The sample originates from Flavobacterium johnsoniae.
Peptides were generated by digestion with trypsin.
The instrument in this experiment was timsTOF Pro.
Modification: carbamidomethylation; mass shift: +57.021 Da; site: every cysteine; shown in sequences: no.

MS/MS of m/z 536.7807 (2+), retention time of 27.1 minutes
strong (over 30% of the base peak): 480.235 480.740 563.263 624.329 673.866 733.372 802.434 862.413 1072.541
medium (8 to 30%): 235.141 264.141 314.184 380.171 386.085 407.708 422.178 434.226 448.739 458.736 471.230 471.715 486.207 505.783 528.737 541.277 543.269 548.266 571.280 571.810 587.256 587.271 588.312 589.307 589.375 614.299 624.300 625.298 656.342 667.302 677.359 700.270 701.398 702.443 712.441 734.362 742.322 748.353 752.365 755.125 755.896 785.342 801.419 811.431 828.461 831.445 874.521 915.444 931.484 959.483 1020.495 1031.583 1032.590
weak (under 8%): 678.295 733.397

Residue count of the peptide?
10 residues long.

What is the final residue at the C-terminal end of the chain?
Residue: lysine (K).

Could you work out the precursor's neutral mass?
1071.547 Da, obtained as 2 × (m/z − 1.00728).

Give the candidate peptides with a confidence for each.
LPEGIESAEK, 99%

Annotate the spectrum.
y4 = 434.23 | y9-H2O 2+ = 471.23 | y9 2+ = 480.24 | y9 2+ isotope = 480.74 | y5 = 563.26 | y7 = 733.37 | y8 = 862.41 | y9 = 959.48